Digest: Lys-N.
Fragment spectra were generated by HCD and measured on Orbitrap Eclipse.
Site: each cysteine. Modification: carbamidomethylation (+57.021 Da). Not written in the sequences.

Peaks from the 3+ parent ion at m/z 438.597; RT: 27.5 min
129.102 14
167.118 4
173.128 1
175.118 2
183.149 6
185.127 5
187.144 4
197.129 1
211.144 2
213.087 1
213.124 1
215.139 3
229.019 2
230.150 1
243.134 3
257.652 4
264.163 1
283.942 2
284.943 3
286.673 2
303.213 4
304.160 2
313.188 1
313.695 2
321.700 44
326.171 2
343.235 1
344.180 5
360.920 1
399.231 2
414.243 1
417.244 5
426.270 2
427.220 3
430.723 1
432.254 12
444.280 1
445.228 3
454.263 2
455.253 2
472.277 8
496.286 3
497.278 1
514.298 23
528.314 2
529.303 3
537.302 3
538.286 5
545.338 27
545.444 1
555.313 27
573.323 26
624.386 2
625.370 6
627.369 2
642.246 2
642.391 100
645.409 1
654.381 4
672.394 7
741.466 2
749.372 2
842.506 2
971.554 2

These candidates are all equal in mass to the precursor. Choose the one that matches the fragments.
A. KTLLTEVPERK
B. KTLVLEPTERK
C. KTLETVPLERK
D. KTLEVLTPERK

The answer is C. Ion matches (b and y): 6 for A, 5 for B, 13 for C and 8 for D.

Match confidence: confident
Fragment assignments:
| m/z | ion |
|---|---|
| 303.213 | y2 |
| 432.254 | y3 |
| 545.338 | y4 |
| 642.391 | y5 |
| 321.700 | y5++ |
| 741.466 | y6 |
| 842.506 | y7 |
| 971.554 | y8 |
| 230.150 | b2 |
| 343.235 | b3 |
| 472.277 | b4 |
| 573.323 | b5 |
| 672.394 | b6 |
| 129.102 | y1-H2O |
| 414.243 | y3-H2O |
| 528.314 | y4-NH3 |
| 624.386 | y5-H2O |
| 625.370 | y5-NH3 |
| 313.188 | y5-NH3++ |
| 213.124 | b2-NH3 |
| 454.263 | b4-H2O |
| 455.253 | b4-NH3 |
| 555.313 | b5-H2O |
| 654.381 | b6-H2O |
| 497.278 | b9-H2O++ |
| 444.280 | a4 |
| 183.149 | internal-PL-CO |
| 187.144 | internal-TL-CO |
| 197.129 | internal-VP |
| 211.144 | internal-PL |
| 215.139 | internal-TL |
| 243.134 | internal-LE |
| 326.171 | internal-TLE-H2O |
| 344.180 | internal-TLE |
| 399.231 | internal-LER |
| 427.220 | internal-ETVP |
| 445.228 | internal-TLET |
| 496.286 | internal-PLER |